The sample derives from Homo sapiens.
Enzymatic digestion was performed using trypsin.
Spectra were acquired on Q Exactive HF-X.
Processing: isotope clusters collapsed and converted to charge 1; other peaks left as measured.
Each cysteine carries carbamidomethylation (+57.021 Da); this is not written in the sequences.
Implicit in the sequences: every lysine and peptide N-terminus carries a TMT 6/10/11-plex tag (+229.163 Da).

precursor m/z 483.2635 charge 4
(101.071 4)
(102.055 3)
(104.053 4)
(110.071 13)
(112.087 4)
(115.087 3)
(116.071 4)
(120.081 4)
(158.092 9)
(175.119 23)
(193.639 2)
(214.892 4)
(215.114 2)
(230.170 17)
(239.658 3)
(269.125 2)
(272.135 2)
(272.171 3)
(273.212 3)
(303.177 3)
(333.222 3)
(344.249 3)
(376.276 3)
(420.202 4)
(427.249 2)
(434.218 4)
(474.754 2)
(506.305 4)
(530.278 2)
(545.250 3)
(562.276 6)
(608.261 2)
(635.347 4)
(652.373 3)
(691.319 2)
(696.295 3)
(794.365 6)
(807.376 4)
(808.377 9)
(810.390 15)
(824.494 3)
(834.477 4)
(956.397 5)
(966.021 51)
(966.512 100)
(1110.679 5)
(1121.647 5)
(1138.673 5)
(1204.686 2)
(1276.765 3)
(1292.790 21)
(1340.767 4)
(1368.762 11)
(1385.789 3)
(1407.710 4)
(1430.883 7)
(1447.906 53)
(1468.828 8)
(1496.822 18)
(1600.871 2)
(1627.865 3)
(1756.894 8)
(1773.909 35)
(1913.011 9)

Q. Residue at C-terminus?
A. R = arginine.

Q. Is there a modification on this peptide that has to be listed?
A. None.

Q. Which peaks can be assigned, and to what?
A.
175.119: y1+ +R
303.177: y2+ +Q
434.218: y3+ +M
562.276: y4+ +Q
691.319: y5+ +E
1407.710: y9+
193.639: b1++ +R
652.373: b3+ +HE
1138.673: b5+ +KE
1368.762: b7+ +TE
1496.822: b8+ +Q
1627.865: b9+ +M
158.092: y1-NH3+
545.250: y4-NH3+
506.305: b2-NH3+
635.347: b3-NH3+
1121.647: b5-NH3+
1110.679: a5+
1340.767: a7+
1468.828: a8+
101.071: immonium Q
102.055: immonium E
104.053: immonium M
110.071: immonium H
112.087: immonium R-NH3
230.170: cleaved tag

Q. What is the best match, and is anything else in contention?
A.
#1 RHEKETEQMQR	very strong

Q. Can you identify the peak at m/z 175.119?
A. You are looking at y1+ at m/z 175.119, which corresponds to the last residue (R), charge 1+.